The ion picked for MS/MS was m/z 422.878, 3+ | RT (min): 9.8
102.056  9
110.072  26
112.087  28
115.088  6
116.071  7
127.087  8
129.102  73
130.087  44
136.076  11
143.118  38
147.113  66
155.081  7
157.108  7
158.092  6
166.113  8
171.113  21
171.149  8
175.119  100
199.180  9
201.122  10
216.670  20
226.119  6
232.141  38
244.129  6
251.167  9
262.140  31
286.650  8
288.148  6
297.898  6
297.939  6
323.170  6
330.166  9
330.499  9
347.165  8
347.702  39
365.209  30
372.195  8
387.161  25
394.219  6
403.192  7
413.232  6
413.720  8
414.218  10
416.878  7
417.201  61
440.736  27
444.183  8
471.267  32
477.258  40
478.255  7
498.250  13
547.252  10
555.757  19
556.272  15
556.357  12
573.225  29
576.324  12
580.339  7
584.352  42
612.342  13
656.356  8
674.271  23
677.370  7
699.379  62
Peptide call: RDDGETVYRR 99%
Calculated monoisotopic mass: 1265.6113 Da | Explained intensity: 39% | Organism: Frankia alni | Measured neutral mass: 1265.612 Da
Interpreted peaks: {"102.056": "imm. E", "112.087": "imm. R-NH3", "136.076": "imm. Y", "157.108": "y1-H2O", "158.092": "y1-NH3", "166.113": "y2^2", "175.119": "y1", "330.166": "int(ETV)", "347.702": "y5^2", "387.161": "b3", "416.878": "precursor-H2O^3", "417.201": "precursor-NH3^3", "440.736": "y7^2", "444.183": "b4", "477.258": "y3-NH3", "498.250": "y8^2", "547.252": "y9-NH3^2", "555.757": "y9^2", "573.225": "b5", "576.324": "y4-NH3", "674.271": "b6", "677.370": "y5-NH3"}

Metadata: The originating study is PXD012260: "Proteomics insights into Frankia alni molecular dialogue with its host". Species of origin: Frankia alni ACN14a. Conditions of this sample: strain: ACN14a. Protease used: trypsin. The instrument used was Q Exactive.